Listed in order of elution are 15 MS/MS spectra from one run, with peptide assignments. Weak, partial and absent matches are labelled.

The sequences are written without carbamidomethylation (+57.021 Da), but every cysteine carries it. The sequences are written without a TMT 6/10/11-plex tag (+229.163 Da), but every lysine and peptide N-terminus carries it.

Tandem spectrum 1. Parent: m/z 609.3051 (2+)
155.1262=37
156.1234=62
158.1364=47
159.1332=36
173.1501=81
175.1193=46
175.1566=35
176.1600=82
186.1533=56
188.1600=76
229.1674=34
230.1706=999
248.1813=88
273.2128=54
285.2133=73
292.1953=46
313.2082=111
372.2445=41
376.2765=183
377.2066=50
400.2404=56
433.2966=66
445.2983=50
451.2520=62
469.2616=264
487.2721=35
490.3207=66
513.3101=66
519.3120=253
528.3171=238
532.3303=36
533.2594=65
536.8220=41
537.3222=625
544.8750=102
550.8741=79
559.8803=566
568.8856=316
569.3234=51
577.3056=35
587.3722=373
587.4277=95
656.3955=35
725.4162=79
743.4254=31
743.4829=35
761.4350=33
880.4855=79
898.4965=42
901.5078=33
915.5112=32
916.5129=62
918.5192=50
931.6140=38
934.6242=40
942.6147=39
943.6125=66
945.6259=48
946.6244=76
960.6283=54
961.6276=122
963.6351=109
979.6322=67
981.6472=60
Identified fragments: 376.2765 y1 | 433.2966 y2 | 490.3207 y3 | 587.3722 y4 | 377.2066 b1 | 656.3955 y5-H3PO4 | 743.4254 y6-H3PO4 | 400.2404 b2-CH4SO | 533.2594 b3-H3PO4 | 577.3056 p-CH4SO++ | 230.1706 intact tag
Proposed peptide: M[Oxidation]SS[Phospho]PGGK [0.75]; or M[Oxidation]S[Phospho]SPGGK [0.15]
These differ only in where the modification sits.

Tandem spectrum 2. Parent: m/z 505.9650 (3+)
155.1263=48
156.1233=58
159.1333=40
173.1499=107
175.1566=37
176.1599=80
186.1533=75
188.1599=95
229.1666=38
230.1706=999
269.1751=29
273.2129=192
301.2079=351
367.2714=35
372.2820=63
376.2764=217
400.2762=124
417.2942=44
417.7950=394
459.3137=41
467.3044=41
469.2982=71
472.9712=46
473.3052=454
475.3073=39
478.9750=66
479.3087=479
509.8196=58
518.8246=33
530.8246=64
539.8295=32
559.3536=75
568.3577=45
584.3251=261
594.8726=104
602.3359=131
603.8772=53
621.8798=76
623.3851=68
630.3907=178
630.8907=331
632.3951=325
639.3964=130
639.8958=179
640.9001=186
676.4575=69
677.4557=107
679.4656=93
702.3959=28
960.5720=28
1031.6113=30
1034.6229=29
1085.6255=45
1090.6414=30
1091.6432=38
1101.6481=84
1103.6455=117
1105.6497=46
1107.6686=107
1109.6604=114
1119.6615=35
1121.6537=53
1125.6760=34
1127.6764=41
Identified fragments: 376.2764 y1 | 367.2714 y2++ | 417.7950 y3++ | 475.3073 y4++ | 301.2079 b1 | 400.2762 b2 | 509.8196 y5-H3PO4++ | 559.3536 y6-H3PO4++ | 469.2982 b3-H3PO4 | 584.3251 b4-H3PO4 | 273.2129 a1 | 372.2820 a2 | 473.3052 p-H3PO4+++ | 230.1706 intact tag
Proposed peptide: AVS[Phospho]DTKK [0.99]
Formula: C55[13C]12H118N12[15N]3O21P | Mass error: +3.5 ppm | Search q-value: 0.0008

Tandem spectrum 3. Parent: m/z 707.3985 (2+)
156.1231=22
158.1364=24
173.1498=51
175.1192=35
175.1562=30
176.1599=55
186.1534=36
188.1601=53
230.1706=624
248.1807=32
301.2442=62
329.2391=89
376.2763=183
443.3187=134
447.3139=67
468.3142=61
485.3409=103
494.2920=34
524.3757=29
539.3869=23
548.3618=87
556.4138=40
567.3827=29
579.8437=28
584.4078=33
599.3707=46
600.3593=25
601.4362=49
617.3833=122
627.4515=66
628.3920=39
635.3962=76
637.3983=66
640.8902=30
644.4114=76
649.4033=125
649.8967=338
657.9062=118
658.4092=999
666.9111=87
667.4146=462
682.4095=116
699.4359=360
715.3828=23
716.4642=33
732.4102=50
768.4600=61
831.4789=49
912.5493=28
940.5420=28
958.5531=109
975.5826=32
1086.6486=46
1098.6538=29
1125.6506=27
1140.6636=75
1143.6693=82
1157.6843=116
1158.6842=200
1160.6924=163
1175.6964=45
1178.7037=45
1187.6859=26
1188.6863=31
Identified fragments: 376.2763 y1 | 447.3139 y2 | 548.3618 y3 | 329.2391 b1 | 485.3409 b2 | 584.4078 b3 | 699.4359 b4 | 617.3833 y4-H3PO4 | 732.4102 y5-H3PO4 | 831.4789 y6-H3PO4 | 494.2920 y7-H3PO4++ | 468.3142 b2-NH3 | 567.3827 b3-NH3 | 682.4095 b4-NH3 | 768.4600 b5-H3PO4 | 940.5420 b7-H3PO4 | 301.2442 a1 | 556.4138 a3 | 658.4092 p-H3PO4++ | 230.1706 intact tag
Proposed peptide: VRVDS[Phospho]TAK [0.98]
Formula: C52[13C]8H107N14[15N]2O20P | Mass error: +2.1 ppm

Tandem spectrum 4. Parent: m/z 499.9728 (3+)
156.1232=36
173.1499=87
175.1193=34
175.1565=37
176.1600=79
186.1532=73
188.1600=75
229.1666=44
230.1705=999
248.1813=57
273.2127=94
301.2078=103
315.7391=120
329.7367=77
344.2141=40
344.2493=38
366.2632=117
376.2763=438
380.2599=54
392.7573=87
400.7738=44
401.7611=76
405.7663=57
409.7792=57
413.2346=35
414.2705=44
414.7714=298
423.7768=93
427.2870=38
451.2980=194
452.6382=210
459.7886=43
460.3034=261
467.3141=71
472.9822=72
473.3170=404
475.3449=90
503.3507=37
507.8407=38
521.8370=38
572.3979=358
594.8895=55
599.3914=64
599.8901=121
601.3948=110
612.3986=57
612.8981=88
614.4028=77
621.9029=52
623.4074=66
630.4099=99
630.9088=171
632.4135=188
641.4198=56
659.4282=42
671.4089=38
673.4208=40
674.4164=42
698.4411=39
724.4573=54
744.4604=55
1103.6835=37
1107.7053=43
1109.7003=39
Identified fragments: 376.2763 y1 | 475.3449 y2 | 572.3979 y3 | 301.2078 b1 | 329.7367 b2++ | 380.2599 b3++ | 641.4198 y4-H3PO4 | 414.7714 b4-H3PO4++ | 273.2127 a1 | 467.3141 p-H3PO4+++ | 230.1705 intact tag
Proposed peptide: AKTS[Phospho]PVK [0.85]; or AKT[Phospho]SPVK [0.15]
These differ only in where the modification sits.
Formula: C56[13C]12H120N12[15N]3O19P | Mass error: +2.0 ppm | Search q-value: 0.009

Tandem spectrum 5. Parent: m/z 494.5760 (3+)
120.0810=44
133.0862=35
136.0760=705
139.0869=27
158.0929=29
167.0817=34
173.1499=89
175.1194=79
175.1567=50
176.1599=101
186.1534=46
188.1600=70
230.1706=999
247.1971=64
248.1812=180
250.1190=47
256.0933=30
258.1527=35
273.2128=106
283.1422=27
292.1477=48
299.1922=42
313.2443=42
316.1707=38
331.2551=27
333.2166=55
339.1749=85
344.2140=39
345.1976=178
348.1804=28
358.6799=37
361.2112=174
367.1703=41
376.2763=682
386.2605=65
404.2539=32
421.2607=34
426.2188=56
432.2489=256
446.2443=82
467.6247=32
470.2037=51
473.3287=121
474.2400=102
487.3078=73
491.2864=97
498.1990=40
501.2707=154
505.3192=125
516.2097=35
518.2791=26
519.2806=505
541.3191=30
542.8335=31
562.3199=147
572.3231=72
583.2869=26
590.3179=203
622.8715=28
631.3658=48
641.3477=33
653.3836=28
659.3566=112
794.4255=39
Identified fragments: 376.2763 y1 | 505.3192 y2 | 361.2112 b1 | 432.2489 b2 | 519.2806 b3 | 590.3179 b4 | 487.3078 y2-H2O | 631.3658 y4-H3PO4 | 794.4255 y5-H3PO4 | 501.2707 b3-H2O | 333.2166 a1 | 404.2539 a2 | 491.2864 a3 | 562.3199 a4 | 136.0760 imm Y | 230.1706 intact tag
Proposed peptide: MASAYS[Phospho]GEK [0.98]
Formula: C55[13C]8H103N12[15N]2O22PS | Mass error: +1.5 ppm | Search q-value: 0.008

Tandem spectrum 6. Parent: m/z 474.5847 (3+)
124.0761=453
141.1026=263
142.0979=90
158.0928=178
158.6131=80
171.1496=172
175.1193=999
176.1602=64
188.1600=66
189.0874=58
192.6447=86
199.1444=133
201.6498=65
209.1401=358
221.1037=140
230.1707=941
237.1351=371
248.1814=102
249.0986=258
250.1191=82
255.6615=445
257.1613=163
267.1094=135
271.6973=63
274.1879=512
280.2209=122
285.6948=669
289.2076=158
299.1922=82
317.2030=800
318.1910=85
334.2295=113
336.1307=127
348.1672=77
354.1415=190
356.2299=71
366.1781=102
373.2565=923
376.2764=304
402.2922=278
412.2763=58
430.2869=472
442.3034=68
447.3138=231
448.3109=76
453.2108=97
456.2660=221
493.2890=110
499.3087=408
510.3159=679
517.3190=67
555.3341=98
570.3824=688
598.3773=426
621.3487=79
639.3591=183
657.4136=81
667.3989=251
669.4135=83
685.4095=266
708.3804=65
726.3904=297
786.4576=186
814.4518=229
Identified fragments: 175.1193 y1 | 274.1879 y2 | 373.2565 y3 | 510.3159 y4 | 255.6615 y4++ | 639.3591 y5 | 726.3904 y6 | 317.2030 b1 | 430.2869 b2 | 158.0928 y1-NH3 | 257.1613 y2-NH3 | 356.2299 y3-NH3 | 493.2890 y4-NH3 | 621.3487 y5-H2O | 708.3804 y6-H2O | 412.2763 b2-H2O | 499.3087 b3-H3PO4 | 598.3773 b4-H3PO4 | 685.4095 b5-H3PO4 | 814.4518 b6-H3PO4 | 289.2076 a1 | 402.2922 a2 | 171.1496 VV-CO internal | 199.1444 VV internal | 209.1401 HV-CO internal | 237.1351 HV internal | 249.0986 EH-H2O internal | 267.1094 EH internal | 336.1307 SEH-H2O internal | 348.1672 EHV-H2O internal | 354.1415 SEH internal | 366.1781 EHV internal | 453.2108 VSEH internal | 230.1707 intact tag
Proposed peptide: SIS[Phospho]VSEHVVR [0.95]
Formula: C55[13C]4H102N16[15N]O21P | Mass error: +3.1 ppm

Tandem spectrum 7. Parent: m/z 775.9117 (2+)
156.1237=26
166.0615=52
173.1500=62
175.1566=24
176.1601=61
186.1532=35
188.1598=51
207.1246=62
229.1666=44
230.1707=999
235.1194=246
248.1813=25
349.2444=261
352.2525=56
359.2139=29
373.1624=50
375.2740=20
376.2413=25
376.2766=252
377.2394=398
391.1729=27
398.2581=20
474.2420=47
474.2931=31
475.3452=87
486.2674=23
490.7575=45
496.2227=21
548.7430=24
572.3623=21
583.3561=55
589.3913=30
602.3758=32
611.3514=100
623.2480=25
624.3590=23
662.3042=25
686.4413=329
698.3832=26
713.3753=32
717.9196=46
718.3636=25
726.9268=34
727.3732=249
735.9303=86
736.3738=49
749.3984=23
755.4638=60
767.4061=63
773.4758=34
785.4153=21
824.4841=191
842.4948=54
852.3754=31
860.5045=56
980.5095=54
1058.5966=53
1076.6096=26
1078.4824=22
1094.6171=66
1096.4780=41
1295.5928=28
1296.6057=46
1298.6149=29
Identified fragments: 376.2766 y1 | 475.3452 y2 | 589.3913 y3 | 686.4413 y4 | 377.2394 b1 | 474.2931 b2 | 611.3514 b3 | 698.3832 b4 | 572.3623 y3-NH3 | 755.4638 y5-H3PO4 | 842.4948 y6-H3PO4 | 1076.6096 y8-H3PO4 | 349.2444 a1 | 583.3561 a3 | 726.9268 p-H3PO4++ | 767.4061 p-NH3++ | 230.1707 intact tag
Proposed peptide: FPHSS[Phospho]PNVK [0.95]
Formula: C62[13C]8H110N15[15N]2O20P | Mass error: +1.9 ppm

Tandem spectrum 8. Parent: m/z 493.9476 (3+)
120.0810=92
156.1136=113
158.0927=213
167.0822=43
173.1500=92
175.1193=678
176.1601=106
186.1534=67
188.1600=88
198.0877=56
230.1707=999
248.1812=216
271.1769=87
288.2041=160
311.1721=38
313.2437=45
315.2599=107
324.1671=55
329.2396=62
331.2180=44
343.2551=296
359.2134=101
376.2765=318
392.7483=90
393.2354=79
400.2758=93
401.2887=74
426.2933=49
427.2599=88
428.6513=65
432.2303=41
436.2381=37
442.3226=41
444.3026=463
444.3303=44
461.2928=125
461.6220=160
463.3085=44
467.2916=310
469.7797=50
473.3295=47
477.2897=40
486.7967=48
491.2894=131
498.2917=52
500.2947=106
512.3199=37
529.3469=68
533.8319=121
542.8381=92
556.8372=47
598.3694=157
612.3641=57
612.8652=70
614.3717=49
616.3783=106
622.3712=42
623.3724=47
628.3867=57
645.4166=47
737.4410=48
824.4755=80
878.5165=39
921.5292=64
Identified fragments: 175.1193 y1 | 288.2041 y2 | 401.2887 y3 | 529.3469 y4 | 343.2551 b1 | 444.3026 b2 | 628.3867 b4 | 392.7483 b5++ | 158.0927 y1-NH3 | 271.1769 y2-NH3 | 512.3199 y4-NH3 | 598.3694 y5-H3PO4 | 469.7797 y8-H3PO4++ | 426.2933 b2-H2O | 427.2599 b6-H3PO4++ | 491.2894 b7-H3PO4++ | 315.2599 a1 | 461.2928 p-H3PO4+++ | 230.1707 intact tag
Proposed peptide: LTPSRS[Phospho]QILR [0.90]; or LTPS[Phospho]RSQILR [0.05]
These differ only in where the modification sits.
Formula: C58[13C]4H112N18[15N]O20P | Mass error: +2.5 ppm | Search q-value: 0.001

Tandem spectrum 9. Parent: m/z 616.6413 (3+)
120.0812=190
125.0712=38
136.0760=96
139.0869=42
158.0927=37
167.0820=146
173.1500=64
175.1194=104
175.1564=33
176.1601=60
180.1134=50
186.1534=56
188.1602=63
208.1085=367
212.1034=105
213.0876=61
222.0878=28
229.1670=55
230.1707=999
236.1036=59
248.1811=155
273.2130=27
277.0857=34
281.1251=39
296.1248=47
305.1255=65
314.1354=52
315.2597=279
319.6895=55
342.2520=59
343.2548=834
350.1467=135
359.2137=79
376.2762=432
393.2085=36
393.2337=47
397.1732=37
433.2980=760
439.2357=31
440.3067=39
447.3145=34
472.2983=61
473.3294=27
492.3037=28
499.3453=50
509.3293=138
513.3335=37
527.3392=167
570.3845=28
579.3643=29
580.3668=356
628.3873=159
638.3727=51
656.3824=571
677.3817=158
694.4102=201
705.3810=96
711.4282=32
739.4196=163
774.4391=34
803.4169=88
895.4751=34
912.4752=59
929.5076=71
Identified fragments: 376.2762 y1 | 433.2980 y2 | 580.3668 y3 | 694.4102 y4 | 343.2548 b1 | 440.3067 b2 | 527.3392 b3 | 656.3824 b4 | 803.4169 b5 | 677.3817 y4-NH3 | 774.4391 y5-NH3 | 509.3293 b3-H2O | 638.3727 b4-H2O | 739.4196 b5-CH4SO | 315.2597 a1 | 499.3453 a3 | 628.3873 a4 | 212.1034 PN internal | 277.0857 EM[Oxidation] internal | 296.1248 PSE-H2O internal | 314.1354 PSE internal | 120.0812 imm F | 230.1707 intact tag
Proposed peptide: IPSEM[Oxidation]SS[Phospho]PNFGK [0.75]; or IPSEM[Oxidation]S[Phospho]SPNFGK [0.25]
These differ only in where the modification sits.

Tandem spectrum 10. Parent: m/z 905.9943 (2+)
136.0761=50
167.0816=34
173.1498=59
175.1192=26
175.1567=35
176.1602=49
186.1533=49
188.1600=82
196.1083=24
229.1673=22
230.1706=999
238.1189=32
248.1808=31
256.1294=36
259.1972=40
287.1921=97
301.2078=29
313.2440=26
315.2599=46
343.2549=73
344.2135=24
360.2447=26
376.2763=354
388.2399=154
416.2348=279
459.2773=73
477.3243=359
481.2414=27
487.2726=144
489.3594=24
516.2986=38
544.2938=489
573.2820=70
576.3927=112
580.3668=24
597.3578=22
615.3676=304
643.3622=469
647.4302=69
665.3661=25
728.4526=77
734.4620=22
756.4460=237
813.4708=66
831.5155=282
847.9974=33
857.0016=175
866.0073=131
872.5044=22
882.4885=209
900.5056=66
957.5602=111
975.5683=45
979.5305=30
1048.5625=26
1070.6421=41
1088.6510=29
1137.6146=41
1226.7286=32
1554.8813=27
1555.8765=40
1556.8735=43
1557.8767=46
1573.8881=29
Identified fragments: 376.2763 y1 | 477.3243 y2 | 576.3927 y3 | 647.4302 y4 | 734.4620 y5 | 831.5155 y6 | 287.1921 b1 | 416.2348 b2 | 487.2726 b3 | 544.2938 b4 | 643.3622 b5 | 756.4460 b6 | 813.4708 b7 | 957.5602 y8-H3PO4 | 1070.6421 y9-H3PO4 | 1226.7286 y11-H3PO4 | 882.4885 b8-H3PO4 | 1137.6146 b11-H3PO4 | 259.1972 a1 | 388.2399 a2 | 459.2773 a3 | 516.2986 a4 | 615.3676 a5 | 728.4526 a6 | 857.0016 p-H3PO4++ | 238.1189 PSA-H2O internal | 256.1294 PSA internal | 230.1706 intact tag
Proposed peptide: GEAGVLGS[Phospho]PSAVTK [0.99]
Formula: C70[13C]8H134N17[15N]2O27P | Mass error: +5.4 ppm | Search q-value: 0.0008

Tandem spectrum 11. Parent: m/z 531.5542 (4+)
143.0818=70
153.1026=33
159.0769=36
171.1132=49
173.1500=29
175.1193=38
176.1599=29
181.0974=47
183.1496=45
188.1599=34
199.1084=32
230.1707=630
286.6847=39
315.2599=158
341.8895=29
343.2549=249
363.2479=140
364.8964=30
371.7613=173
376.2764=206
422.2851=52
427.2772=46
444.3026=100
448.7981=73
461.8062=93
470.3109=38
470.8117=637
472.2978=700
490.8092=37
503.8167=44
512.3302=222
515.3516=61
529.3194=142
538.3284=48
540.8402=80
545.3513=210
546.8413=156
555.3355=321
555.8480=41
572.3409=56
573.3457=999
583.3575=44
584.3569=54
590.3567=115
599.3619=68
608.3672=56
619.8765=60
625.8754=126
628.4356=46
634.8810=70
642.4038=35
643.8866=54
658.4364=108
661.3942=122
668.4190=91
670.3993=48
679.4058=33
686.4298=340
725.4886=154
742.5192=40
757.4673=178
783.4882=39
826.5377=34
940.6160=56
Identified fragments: 376.2764 y1 | 742.5192 y4 | 371.7613 y4++ | 422.2851 y5++ | 940.6160 y6 | 470.8117 y6++ | 343.2549 b1 | 472.2978 b2 | 573.3457 b3 | 686.4298 b4 | 757.4673 b5 | 515.3516 y2-NH3 | 628.4356 y3-NH3 | 725.4886 y4-NH3 | 363.2479 y4-NH3++ | 826.5377 y5-NH3 | 461.8062 y6-H2O++ | 512.3302 y7-H3PO4++ | 555.8480 y8-H3PO4++ | 599.3619 y9-H3PO4++ | 634.8810 y10-H3PO4++ | 670.3993 y11-H3PO4++ | 555.3355 b3-H2O | 668.4190 b4-H2O | 315.2599 a1 | 444.3026 a2 | 545.3513 a3 | 658.4364 a4 | 143.0818 AA internal | 159.0769 AS internal | 171.1132 PT-CO internal | 181.0974 PT-H2O internal | 199.1084 PT internal | 230.1707 intact tag
Proposed peptide: IETIAASST[Phospho]PTPIRK [0.95]
Formula: C85[13C]8H162N21[15N]2O30P | Mass error: +3.4 ppm

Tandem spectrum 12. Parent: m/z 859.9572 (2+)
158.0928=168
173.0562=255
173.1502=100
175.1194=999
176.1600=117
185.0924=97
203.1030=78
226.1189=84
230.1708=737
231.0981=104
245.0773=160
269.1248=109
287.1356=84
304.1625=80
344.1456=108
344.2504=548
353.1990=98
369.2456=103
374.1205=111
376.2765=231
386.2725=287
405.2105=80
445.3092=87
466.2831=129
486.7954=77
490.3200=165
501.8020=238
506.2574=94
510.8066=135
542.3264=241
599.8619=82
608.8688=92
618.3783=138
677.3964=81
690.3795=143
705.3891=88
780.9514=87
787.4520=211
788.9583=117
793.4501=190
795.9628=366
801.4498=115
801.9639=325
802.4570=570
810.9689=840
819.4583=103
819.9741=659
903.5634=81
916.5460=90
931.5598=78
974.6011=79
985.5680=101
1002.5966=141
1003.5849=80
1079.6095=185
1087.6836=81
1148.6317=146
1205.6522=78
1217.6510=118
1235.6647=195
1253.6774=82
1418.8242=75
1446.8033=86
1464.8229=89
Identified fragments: 175.1194 y1 | 304.1625 y2 | 405.2105 y3 | 506.2574 y4 | 690.3795 y6 | 916.5460 y8 | 1079.6095 y9 | 386.2725 b1 | 158.0928 y1-NH3 | 287.1356 y2-NH3 | 1148.6317 y10-H3PO4 | 1235.6647 y11-H3PO4 | 542.3264 b3-H3PO4 | 705.3891 b4-H3PO4 | 931.5598 b6-H3PO4 | 466.2831 b6-H3PO4++ | 1002.5966 b7-H3PO4 | 501.8020 b7-H3PO4++ | 608.8688 b9-H3PO4++ | 445.3092 a2 | 810.9689 p-H3PO4++ | 230.1708 intact tag
Proposed peptide: RSS[Phospho]YLLAITTER [0.95]
Formula: C69[13C]4H125N19[15N]O25P | Mass error: +1.8 ppm

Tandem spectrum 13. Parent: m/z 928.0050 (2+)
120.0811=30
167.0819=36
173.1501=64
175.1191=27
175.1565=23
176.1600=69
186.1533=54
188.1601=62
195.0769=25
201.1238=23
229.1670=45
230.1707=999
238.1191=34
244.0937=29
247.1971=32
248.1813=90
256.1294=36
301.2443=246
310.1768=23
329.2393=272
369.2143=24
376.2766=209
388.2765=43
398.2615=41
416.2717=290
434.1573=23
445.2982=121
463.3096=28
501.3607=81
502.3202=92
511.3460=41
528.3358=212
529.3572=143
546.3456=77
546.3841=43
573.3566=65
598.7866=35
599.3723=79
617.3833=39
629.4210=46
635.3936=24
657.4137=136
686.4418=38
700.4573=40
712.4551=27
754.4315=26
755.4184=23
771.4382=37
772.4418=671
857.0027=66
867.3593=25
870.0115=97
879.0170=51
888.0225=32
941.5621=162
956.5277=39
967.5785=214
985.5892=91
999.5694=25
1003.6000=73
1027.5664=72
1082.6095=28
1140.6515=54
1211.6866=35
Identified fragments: 376.2766 y1 | 329.2393 b1 | 416.2717 b2 | 529.3572 b3 | 657.4137 b4 | 772.4418 b5 | 956.5277 b7 | 1027.5664 b8 | 1140.6515 b9 | 1211.6866 b10 | 445.2982 y2-H3PO4 | 546.3456 y3-H3PO4 | 617.3833 y4-H3PO4 | 985.5892 y8-H3PO4 | 398.2615 b2-H2O | 511.3460 b3-H2O | 754.4315 b5-H2O | 755.4184 b5-NH3 | 301.2443 a1 | 388.2765 a2 | 501.3607 a3 | 629.4210 a4 | 999.5694 a8 | 879.0170 p-H3PO4++ | 201.1238 SL internal | 238.1191 PSA-H2O internal | 244.0937 QD internal | 256.1294 PSA internal | 369.2143 PSAL internal | 230.1707 intact tag
Proposed peptide: VSLQDPSALATS[Phospho]K [0.65]; or VSLQDPSALAT[Phospho]SK [0.35]
These differ only in where the modification sits.

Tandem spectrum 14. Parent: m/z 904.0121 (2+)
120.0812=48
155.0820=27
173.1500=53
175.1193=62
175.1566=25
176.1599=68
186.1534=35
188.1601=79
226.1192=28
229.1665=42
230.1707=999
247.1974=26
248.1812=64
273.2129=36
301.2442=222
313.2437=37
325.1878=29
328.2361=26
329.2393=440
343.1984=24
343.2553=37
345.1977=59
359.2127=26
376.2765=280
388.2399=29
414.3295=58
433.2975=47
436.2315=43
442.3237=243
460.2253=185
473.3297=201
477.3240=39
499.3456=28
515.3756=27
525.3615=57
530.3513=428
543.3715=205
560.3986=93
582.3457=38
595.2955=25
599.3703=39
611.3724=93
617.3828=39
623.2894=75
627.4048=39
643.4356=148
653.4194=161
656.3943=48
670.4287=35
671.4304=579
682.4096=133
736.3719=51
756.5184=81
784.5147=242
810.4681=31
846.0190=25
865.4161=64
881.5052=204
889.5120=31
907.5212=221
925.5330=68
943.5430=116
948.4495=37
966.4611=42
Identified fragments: 376.2765 y1 | 433.2975 y2 | 530.3513 y3 | 617.3828 y4 | 329.2393 b1 | 442.3237 b2 | 543.3715 b3 | 671.4304 b4 | 784.5147 b5 | 599.3703 y4-H2O | 925.5330 y8-H3PO4 | 525.3615 b3-H2O | 653.4194 b4-H2O | 301.2442 a1 | 414.3295 a2 | 515.3756 a3 | 643.4356 a4 | 756.5184 a5 | 155.0820 PG internal | 226.1192 PGA internal | 325.1878 ITQ-H2O internal | 343.1984 ITQ internal | 230.1707 intact tag
Proposed peptide: VITQIPGAT[Phospho]SPGK [0.75]; or VITQIPGATS[Phospho]PGK [0.25]
These differ only in where the modification sits.

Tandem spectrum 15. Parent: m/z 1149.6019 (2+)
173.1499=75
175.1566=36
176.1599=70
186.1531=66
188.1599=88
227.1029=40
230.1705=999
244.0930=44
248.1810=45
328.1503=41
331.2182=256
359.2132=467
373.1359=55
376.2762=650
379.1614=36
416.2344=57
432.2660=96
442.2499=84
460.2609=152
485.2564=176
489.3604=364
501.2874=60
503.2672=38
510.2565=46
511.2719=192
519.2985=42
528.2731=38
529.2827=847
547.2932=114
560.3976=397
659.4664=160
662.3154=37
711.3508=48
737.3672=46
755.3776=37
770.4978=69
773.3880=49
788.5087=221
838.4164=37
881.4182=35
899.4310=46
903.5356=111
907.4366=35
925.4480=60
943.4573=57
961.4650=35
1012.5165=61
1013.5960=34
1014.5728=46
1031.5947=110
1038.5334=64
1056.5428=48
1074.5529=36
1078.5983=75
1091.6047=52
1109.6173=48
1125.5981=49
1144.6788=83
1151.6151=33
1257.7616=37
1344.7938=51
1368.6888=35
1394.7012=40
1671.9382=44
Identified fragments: 376.2762 y1 | 489.3604 y2 | 560.3976 y3 | 659.4664 y4 | 788.5087 y5 | 903.5356 y6 | 1031.5947 y7 | 1144.6788 y8 | 1257.7616 y9 | 1344.7938 y10 | 359.2132 b1 | 460.2609 b2 | 547.2932 b3 | 773.3880 b5 | 770.4978 y5-H2O | 1014.5728 y7-NH3 | 442.2499 b2-H2O | 529.2827 b3-H2O | 755.3776 b5-H2O | 943.4573 b7-H3PO4 | 1056.5428 b8-H3PO4 | 331.2182 a1 | 432.2660 a2 | 519.2985 a3 | 227.1029 PE internal | 244.0930 QD internal | 373.1359 QDE internal | 230.1705 intact tag
Proposed peptide: ETSPET[Phospho]SLIQDEVALK [0.80]; or ETS[Phospho]PETSLIQDEVALK [0.10]; or ETSPETS[Phospho]LIQDEVALK [0.05]
These differ only in where the modification sits.

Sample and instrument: The sample was obtained from Mus musculus. Sample conditions: material: cultured cortical neurons; time: 14-15 days in vitro; medium: Basal Medium Eagle with B-27, FBS, glucose, L-glutamine; extract: phosphopeptide enrichment; mixed conditions: control vector (channels 126-128C) and Slk knockdown shRNA (channels 129N-131). Proteolysis was carried out with trypsin. Spectra were recorded on Q Exactive using HCD fragmentation.